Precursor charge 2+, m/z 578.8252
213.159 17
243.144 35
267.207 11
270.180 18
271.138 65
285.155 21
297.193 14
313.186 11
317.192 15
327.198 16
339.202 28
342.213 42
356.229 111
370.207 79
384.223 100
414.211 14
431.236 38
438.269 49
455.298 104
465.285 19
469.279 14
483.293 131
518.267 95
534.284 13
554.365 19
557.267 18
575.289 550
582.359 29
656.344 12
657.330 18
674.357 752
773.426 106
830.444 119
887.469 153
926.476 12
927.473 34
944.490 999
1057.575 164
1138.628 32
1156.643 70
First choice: VLGGGVVGSNAAR (confidence 99%)
PTMs: none
Formula: C48H85N17O16
Monoisotopic mass: 1155.6360 Da
Error: -0.1 ppm
Bond coverage: 10 of 12
Protein: Alanine dehydrogenase (CCNA_03689, A0A0H3CC84)
Protein's organism: Caulobacter vibrioides
Neutral mass: 1155.636 Da
Termini: one end was not made by the enzyme
Order not shown by the fragments: A11-R13
Assignments: 944.490 [y11], 674.357 [y7], 575.289 [y6], 1057.575 [y12], 887.469 [y10], 483.293 [b6], 830.444 [y9], 356.229 [a5], 773.426 [y8], 455.298 [a6], 384.223 [b5], 518.267 [y5], 1156.643 [precursor], 271.138 [internal GGGV], 431.236 [y4], 927.473 [y11-NH3], 582.359 [b7], 285.155 [internal LGGG], 465.285 [b6-H2O], 554.365 [a7], 270.180 [b3], 657.330 [y7-NH3], 213.159 [b2], 327.198 [b4], 317.192 [y3], 414.211 [y4-NH3], 656.344 [y7-H2O], 926.476 [y11-H2O], 313.186 [internal GGVV]

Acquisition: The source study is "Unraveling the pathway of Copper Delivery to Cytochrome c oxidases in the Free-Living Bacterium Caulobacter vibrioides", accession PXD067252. The material is from Caulobacter vibrioides NA1000. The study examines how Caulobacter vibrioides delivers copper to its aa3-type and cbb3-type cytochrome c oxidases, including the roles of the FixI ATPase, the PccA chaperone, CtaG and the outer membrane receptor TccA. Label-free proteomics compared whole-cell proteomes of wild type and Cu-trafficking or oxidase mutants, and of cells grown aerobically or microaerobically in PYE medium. Recorded for this sample: strain: NA1000; material: whole cells. For digestion, trypsin was used. MS/MS acquired on timsTOF Pro.